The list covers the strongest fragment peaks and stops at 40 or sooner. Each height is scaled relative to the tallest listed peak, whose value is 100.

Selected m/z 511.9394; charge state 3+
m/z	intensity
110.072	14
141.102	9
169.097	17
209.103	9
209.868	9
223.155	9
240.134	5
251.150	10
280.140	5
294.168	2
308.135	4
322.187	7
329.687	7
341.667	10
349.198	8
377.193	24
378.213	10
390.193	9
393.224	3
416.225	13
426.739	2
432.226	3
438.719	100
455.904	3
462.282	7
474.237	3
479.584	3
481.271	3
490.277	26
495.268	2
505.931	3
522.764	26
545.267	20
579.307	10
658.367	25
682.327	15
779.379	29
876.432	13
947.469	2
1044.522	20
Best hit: PAAHIPAPPHEGSPR, probability 99%
PTMs: none; Mass error: +7.5 ppm; Explained intensity: 97%; Protein: Zinc finger protein with KRAB and SCAN domains 1 (ZKSCAN1, P17029); Organism: Homo sapiens; Precursor neutral mass: 1532.796 Da
Peaks accounted for: 416.225 is y4; 545.267 is y5; 682.327 is y6; 341.667 is y6++; 779.379 is y7; 390.193 is y7++; 876.432 is y8; 438.719 is y8++; 947.469 is y9; 474.237 is y9++; 1044.522 is y10; 522.764 is y10++; 579.307 is y11++; 432.226 is y12+++; 455.904 is y13+++; 479.584 is y14+++; 169.097 is b2; 240.134 is b3; 377.193 is b4; 490.277 is b5; 294.168 is b6++; 658.367 is b7; 329.687 is b7++; 378.213 is b8++; 426.739 is b9++; 495.268 is b10++; 141.102 is a2; 349.198 is a4; 462.282 is a5; 505.931 is prec-H2O+++; 209.103 is int. AH; 223.155 is int. HI-CO; 251.150 is int. HI; 280.140 is int. AAH; 322.187 is int. AHI; 393.224 is int. AAHI; 110.072 is Imm-H

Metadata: The sample was sourced from Homo sapiens. U2OS cells expressing lysine-deficient SUMO (K0-SUMO); SUMO-conjugated proteins purified, digested with Lys-C, SUMO-modified peptides enriched, measured unfractionated and in fractions F0-F6 on a Q Exactive HF. Sample conditions: strain: U2OS; material: cells; extract: SUMO-modified peptides enriched; method: Q Exactive HF, fractionated; fraction: fraction 4. Fragmentation method: HCD.